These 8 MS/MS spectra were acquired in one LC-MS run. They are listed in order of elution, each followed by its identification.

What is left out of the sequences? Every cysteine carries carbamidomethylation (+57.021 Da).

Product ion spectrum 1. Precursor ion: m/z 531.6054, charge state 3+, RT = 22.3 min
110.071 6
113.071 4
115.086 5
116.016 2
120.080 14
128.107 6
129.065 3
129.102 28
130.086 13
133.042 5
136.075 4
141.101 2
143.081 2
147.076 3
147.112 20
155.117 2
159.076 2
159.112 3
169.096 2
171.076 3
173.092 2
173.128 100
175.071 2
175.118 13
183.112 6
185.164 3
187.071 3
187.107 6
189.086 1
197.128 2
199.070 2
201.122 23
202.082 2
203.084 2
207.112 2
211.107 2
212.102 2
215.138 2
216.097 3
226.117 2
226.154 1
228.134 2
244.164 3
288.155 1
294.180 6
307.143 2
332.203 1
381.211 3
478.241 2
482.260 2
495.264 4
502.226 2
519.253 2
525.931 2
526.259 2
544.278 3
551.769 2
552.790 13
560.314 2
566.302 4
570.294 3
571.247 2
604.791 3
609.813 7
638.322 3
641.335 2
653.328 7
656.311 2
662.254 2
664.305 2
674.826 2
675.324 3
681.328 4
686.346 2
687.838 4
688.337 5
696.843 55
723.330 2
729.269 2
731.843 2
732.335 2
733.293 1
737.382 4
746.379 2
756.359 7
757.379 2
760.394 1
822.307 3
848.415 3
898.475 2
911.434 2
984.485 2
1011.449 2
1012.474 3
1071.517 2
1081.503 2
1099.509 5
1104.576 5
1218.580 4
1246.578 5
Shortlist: {"TVSSNPNRPASTSFK": "99%"}
Explained intensity: 66% | Backbone bonds with an ion: 10 of 14 | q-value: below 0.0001 | Protein's organism: Sparus aurata
Ions assigned: 147.112 -> y1, 294.180 -> y2, 381.211 -> y3, 482.260 -> y4, 737.382 -> y7, 1104.576 -> y10, 552.790 -> y10++, 609.813 -> y11++, 653.328 -> y12++, 696.843 -> y13++, 746.379 -> y14++, 201.122 -> b2, 288.155 -> b3, 129.102 -> y1-H2O, 130.086 -> y1-NH3, 495.264 -> y9-H2O++, 544.278 -> y10-NH3++, 687.838 -> y13-H2O++, 688.337 -> y13-NH3++, 183.112 -> b2-H2O, 173.128 -> a2, 525.931 -> precursor-NH3+++, 141.101 -> int PA-CO, 147.076 -> int SS-CO, 159.076 -> int AS, 159.112 -> int VS-CO, 169.096 -> int PA, 171.076 -> int ST-H2O, 175.071 -> int SS, 187.107 -> int VS, 189.086 -> int ST, 202.082 -> int SN, 212.102 -> int NP, 120.080 -> Imm-F

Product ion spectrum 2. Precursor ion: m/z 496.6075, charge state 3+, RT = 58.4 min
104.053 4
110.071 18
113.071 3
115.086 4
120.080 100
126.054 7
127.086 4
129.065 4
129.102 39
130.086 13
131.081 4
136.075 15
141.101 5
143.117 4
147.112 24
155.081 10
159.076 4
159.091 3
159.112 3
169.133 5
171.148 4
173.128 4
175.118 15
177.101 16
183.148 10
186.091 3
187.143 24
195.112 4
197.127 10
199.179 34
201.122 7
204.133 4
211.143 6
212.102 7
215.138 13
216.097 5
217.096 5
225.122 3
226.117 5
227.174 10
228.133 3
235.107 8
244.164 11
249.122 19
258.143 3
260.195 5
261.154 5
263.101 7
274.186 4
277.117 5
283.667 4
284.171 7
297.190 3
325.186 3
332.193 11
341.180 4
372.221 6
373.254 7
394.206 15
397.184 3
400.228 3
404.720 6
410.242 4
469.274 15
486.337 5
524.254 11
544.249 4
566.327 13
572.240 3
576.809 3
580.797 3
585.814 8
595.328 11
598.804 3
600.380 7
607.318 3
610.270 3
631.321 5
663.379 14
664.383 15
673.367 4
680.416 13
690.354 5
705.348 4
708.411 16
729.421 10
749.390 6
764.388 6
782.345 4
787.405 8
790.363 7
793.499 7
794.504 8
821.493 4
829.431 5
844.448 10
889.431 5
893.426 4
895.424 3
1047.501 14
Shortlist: {"LLTISAVEERDGGK": "99%"}
Explained intensity: 20% | Backbone bonds with an ion: 8 of 13 | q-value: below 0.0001 | Protein's organism: Sparus aurata
Ions assigned: 147.112 -> y1, 204.133 -> y2, 261.154 -> y3, 131.081 -> y3++, 790.363 -> y7, 889.431 -> y8, 1047.501 -> y10, 524.254 -> y10++, 580.797 -> y11++, 631.321 -> y12++, 227.174 -> b2, 129.102 -> y1-H2O, 130.086 -> y1-NH3, 199.179 -> a2
Probable co-eluting peptide: ARPVGGGLLPPPPGAK, charge 3, m/z 495.30; its peaks: 372.221 -> y4, 469.274 -> y5, 566.327 -> y6, 595.328 -> b7, 663.379 -> y7, 708.411 -> b8, 821.493 -> b9

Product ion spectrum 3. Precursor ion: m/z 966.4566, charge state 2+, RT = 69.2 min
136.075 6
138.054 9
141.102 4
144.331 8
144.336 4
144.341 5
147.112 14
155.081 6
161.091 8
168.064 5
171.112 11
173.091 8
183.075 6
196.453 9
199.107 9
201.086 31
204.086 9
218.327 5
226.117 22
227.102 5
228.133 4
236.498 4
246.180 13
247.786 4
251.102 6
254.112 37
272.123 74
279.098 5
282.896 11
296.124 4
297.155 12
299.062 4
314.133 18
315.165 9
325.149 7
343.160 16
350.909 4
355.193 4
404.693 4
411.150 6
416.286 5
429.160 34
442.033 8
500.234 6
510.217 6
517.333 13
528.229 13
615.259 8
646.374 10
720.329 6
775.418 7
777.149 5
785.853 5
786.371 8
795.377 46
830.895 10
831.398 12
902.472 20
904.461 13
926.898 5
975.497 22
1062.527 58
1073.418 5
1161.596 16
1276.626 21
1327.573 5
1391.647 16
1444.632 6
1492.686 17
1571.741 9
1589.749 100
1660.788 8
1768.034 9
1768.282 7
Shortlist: {"EAAAPTDDVSAEEETGLVK": "99%"}
Explained intensity: 72% | Backbone bonds with an ion: 16 of 18 | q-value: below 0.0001 | Protein's organism: Sparus aurata
Ions assigned: 147.112 -> y1, 246.180 -> y2, 416.286 -> y4, 517.333 -> y5, 646.374 -> y6, 775.418 -> y7, 904.461 -> y8, 975.497 -> y9, 1062.527 -> y10, 1161.596 -> y11, 1276.626 -> y12, 1391.647 -> y13, 1492.686 -> y14, 1589.749 -> y15, 795.377 -> y15++, 1660.788 -> y16, 830.895 -> y16++, 201.086 -> b2, 272.123 -> b3, 343.160 -> b4, 1571.741 -> y15-H2O, 786.371 -> y15-H2O++, 183.075 -> b2-H2O, 254.112 -> b3-H2O, 325.149 -> b4-H2O, 173.091 -> a2, 315.165 -> a4, 171.112 -> int GL, 199.107 -> int PT, 296.124 -> int PTD-H2O, 314.133 -> int PTD, 429.160 -> int PTDD, 528.229 -> int PTDDV, 615.259 -> int PTDDVS, 831.398 -> y16++ 13C

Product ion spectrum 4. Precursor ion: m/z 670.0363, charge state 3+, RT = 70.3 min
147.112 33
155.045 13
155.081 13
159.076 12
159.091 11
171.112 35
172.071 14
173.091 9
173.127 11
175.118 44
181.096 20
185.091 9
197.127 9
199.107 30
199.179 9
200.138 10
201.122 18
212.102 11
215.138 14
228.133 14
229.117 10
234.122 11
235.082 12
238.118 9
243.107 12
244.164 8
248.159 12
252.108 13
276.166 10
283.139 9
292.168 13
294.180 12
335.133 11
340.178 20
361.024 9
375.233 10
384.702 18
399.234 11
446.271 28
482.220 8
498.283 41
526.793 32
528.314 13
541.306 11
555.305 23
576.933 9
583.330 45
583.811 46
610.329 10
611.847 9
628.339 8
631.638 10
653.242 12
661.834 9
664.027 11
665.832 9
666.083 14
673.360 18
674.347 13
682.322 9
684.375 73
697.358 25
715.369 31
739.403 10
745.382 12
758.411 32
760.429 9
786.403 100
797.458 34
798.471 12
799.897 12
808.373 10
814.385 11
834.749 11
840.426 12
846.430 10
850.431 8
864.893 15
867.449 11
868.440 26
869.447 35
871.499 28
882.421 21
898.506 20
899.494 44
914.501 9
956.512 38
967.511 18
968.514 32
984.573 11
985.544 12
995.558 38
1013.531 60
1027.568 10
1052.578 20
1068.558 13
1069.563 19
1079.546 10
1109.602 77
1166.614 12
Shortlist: {"RLEAASSALGGPTLTHAVTR": "99%"}
Explained intensity: 59% | Backbone bonds with an ion: 16 of 19 | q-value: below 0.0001 | Protein's organism: Sparus aurata
Ions assigned: 175.118 -> y1, 276.166 -> y2, 375.233 -> y3, 446.271 -> y4, 583.330 -> y5, 292.168 -> y5++, 684.375 -> y6, 797.458 -> y7, 898.506 -> y8, 995.558 -> y9, 498.283 -> y9++, 1052.578 -> y10, 526.793 -> y10++, 1109.602 -> y11, 555.305 -> y11++, 611.847 -> y12++, 399.234 -> b3, 541.306 -> b5, 628.339 -> b6, 715.369 -> b7, 786.403 -> b8, 899.494 -> b9, 956.512 -> b10, 1013.531 -> b11, 610.329 -> b6-H2O, 697.358 -> b7-H2O, 384.702 -> b8-H2O++, 758.411 -> a8, 871.499 -> a9, 985.544 -> a11, 664.027 -> precursor-H2O+++, 155.081 -> int GP, 159.076 -> int AS, 171.112 -> int LG, 173.127 -> int VT-CO, 181.096 -> int PT-H2O, 197.127 -> int TL-H2O, 199.107 -> int PT, 201.122 -> int VT, 212.102 -> int GGP, 215.138 -> int TL, 228.133 -> int LGG

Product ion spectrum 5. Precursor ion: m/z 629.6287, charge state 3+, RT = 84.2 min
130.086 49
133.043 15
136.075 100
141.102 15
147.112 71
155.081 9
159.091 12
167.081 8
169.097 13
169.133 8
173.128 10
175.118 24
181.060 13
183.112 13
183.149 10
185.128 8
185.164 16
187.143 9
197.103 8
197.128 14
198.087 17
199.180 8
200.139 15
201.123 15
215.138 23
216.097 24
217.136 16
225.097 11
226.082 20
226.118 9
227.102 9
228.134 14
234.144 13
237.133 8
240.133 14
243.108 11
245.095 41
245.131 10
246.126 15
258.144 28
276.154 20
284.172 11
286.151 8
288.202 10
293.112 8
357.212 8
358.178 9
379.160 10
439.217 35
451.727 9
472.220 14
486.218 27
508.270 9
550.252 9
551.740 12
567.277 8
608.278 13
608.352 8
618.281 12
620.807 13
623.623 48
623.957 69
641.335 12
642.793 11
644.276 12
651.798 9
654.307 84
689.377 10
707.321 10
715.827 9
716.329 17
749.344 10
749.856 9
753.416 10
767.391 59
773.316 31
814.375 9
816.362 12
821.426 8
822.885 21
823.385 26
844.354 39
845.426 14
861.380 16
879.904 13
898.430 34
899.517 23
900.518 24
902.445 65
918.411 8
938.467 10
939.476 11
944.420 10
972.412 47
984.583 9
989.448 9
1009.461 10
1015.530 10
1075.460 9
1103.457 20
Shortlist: {"QNFDREAQMLSQYEK": "99%"}
Explained intensity: 60% | Backbone bonds with an ion: 11 of 14 | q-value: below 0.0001 | Protein's organism: Sparus aurata
Ions assigned: 147.112 -> y1, 276.154 -> y2, 439.217 -> y3, 567.277 -> y4, 654.307 -> y5, 767.391 -> y6, 898.430 -> y7, 749.344 -> y12++, 822.885 -> y13++, 879.904 -> y14++, 243.108 -> b2, 861.380 -> b7, 989.448 -> b8, 130.086 -> y1-NH3, 258.144 -> y2-H2O, 550.252 -> y4-NH3, 1009.461 -> y8-NH3, 814.375 -> y13-NH3++, 225.097 -> b2-H2O, 226.082 -> b2-NH3, 644.276 -> b5-NH3, 773.316 -> b6-NH3, 844.354 -> b7-NH3, 972.412 -> b8-NH3, 486.218 -> b8-H2O++, 1103.457 -> b9-NH3, 551.740 -> b9-H2O++, 608.278 -> b10-H2O++, 651.798 -> b11-H2O++, 715.827 -> b12-H2O++, 623.623 -> precursor-H2O+++, 623.957 -> precursor-NH3+++, 173.128 -> int LS-CO, 183.112 -> int LS-H2O, 198.087 -> int SQ-H2O, 201.123 -> int LS, 216.097 -> int SQ, 217.136 -> int ML-CO, 245.131 -> int ML, 286.151 -> int RE, 293.112 -> int YE, 379.160 -> int SQY, 136.075 -> Imm-Y, 823.385 -> y13++ 13C

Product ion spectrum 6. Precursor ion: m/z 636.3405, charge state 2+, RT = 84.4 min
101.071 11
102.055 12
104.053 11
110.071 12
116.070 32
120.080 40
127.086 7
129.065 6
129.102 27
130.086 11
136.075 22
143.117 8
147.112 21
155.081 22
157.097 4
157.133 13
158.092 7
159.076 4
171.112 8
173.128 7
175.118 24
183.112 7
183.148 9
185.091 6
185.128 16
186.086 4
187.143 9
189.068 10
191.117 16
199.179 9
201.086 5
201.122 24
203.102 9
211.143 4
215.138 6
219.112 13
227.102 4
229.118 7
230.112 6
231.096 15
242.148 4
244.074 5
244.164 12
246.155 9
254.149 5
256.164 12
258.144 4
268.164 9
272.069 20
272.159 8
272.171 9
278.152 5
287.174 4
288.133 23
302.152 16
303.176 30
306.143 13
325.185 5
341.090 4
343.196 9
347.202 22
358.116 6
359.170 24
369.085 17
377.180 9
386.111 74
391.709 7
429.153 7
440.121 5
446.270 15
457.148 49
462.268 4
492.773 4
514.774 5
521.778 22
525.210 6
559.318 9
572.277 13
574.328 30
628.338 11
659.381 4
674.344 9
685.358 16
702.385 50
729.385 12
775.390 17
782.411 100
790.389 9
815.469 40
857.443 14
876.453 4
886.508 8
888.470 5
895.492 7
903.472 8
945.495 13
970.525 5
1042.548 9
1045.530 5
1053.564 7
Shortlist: {"AFSALPIGPDQR": "99%"}
Explained intensity: 28% | Backbone bonds with an ion: 8 of 11 | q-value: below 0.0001 | Protein's organism: Sparus aurata
Ions assigned: 175.118 -> y1, 303.176 -> y2, 572.277 -> y5, 685.358 -> y6, 782.411 -> y7, 391.709 -> y7++, 895.492 -> y8, 1053.564 -> y10, 219.112 -> b2, 306.143 -> b3, 377.180 -> b4, 158.092 -> y1-NH3, 288.133 -> b3-H2O, 359.170 -> b4-H2O, 191.117 -> a2, 278.152 -> a3, 254.149 -> int SAL-H2O, 268.164 -> int PIG, 272.159 -> int SAL, 101.071 -> Imm-Q, 120.080 -> Imm-F

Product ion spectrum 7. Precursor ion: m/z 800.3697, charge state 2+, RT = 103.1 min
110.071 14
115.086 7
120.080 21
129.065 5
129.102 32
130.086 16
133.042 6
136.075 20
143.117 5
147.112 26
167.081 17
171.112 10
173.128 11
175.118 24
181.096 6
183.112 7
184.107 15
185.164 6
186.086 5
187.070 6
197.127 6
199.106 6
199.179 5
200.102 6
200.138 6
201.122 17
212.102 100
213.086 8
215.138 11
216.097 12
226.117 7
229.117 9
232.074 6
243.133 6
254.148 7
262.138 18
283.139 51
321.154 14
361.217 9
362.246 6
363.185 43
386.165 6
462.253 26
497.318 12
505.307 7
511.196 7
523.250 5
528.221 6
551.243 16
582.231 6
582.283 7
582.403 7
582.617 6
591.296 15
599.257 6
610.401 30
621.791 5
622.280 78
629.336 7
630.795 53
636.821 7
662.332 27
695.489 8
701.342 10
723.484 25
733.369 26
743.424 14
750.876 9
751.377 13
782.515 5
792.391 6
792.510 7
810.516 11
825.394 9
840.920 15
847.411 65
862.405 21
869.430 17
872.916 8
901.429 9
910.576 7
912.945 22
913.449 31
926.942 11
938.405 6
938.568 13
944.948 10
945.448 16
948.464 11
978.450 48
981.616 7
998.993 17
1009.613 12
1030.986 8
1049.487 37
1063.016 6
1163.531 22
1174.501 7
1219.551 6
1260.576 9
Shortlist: {"(-17.03)-QDLPNAMNAAEVTDK": "99%"}
Explained intensity: 42% | Backbone bonds with an ion: 12 of 14 | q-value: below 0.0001 | Protein's organism: Sparus aurata
Ions assigned: 147.112 -> y1, 262.138 -> y2, 363.185 -> y3, 462.253 -> y4, 591.296 -> y5, 662.332 -> y6, 733.369 -> y7, 847.411 -> y8, 978.450 -> y9, 1049.487 -> y10, 1163.531 -> y11, 1260.576 -> y12, 630.795 -> y12++, 551.243 -> b5, 622.280 -> b6, 938.405 -> b9, 129.102 -> y1-H2O, 130.086 -> y1-NH3, 621.791 -> y12-H2O++, 523.250 -> a5, 283.139 -> int PNA, 386.165 -> int NAAE, 528.221 -> int PNAMN, 599.257 -> int PNAMNA

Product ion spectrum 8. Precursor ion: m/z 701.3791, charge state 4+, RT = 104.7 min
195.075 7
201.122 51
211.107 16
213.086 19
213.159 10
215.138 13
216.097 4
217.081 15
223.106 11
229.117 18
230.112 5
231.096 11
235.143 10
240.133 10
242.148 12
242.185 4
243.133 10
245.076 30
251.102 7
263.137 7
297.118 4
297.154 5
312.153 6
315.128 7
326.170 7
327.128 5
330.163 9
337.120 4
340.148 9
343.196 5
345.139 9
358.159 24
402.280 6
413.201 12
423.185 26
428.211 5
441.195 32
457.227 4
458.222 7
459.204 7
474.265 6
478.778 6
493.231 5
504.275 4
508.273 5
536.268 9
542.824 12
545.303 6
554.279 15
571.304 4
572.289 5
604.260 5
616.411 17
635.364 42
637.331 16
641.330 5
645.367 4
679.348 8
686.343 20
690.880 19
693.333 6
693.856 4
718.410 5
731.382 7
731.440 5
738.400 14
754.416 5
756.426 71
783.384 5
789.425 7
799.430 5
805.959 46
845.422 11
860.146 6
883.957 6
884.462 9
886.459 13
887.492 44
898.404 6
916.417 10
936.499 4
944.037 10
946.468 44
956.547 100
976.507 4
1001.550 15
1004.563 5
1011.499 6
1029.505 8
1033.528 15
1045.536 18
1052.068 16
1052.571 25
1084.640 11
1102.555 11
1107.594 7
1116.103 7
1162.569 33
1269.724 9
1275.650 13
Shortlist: {"EVETIQTDIYVLEGQKPQDTIVKR": "99%"}
Explained intensity: 64% | Backbone bonds with an ion: 16 of 23 | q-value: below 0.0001 | Protein's organism: Sparus aurata
Ions assigned: 402.280 -> y3, 616.411 -> y5, 731.440 -> y6, 956.547 -> y8, 478.778 -> y8++, 1084.640 -> y9, 542.824 -> y9++, 1269.724 -> y11, 635.364 -> y11++, 756.426 -> y13++, 805.959 -> y14++, 887.492 -> y15++, 944.037 -> y16++, 1001.550 -> y17++, 1052.068 -> y18++, 1116.103 -> y19++, 229.117 -> b2, 358.159 -> b3, 459.204 -> b4, 572.289 -> b5, 916.417 -> b8, 1029.505 -> b9, 690.880 -> y12-H2O++, 1107.594 -> y19-NH3++, 211.107 -> b2-H2O, 340.148 -> b3-H2O, 441.195 -> b4-H2O, 554.279 -> b5-H2O, 783.384 -> b7-H2O, 898.404 -> b8-H2O, 1011.499 -> b9-H2O, 201.122 -> a2, 330.163 -> a3, 213.086 -> int ET-H2O, 213.159 -> int VL, 215.138 -> int TI, 217.081 -> int TD, 230.112 -> int QT, 231.096 -> int ET, 235.143 -> int YV-CO, 242.148 -> int IQ, 243.133 -> int LE, 263.137 -> int YV, 297.118 -> int EGQ-H2O, 315.128 -> int EGQ, 327.128 -> int QTD-H2O, 343.196 -> int TIQ, 345.139 -> int QTD, 428.211 -> int LEGQ, 458.222 -> int IQTD, 1052.571 -> y18++ 13C
Probable co-eluting peptide: NSVSNFLHSLER, charge 2, m/z 701.86; its peaks: 504.275 -> y4, 641.330 -> y5, 754.416 -> y6, 1102.555 -> y9

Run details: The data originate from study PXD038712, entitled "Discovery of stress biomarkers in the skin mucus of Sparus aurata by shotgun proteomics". Organism(s): Sparus aurata. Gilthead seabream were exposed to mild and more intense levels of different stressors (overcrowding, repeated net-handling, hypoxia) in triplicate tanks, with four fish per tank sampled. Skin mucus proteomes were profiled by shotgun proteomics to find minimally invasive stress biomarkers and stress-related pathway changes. Experimental condition: material: skin mucus; treatment: hypoxia. Cleavage enzyme: trypsin. What were the spectra measured on? Q Exactive.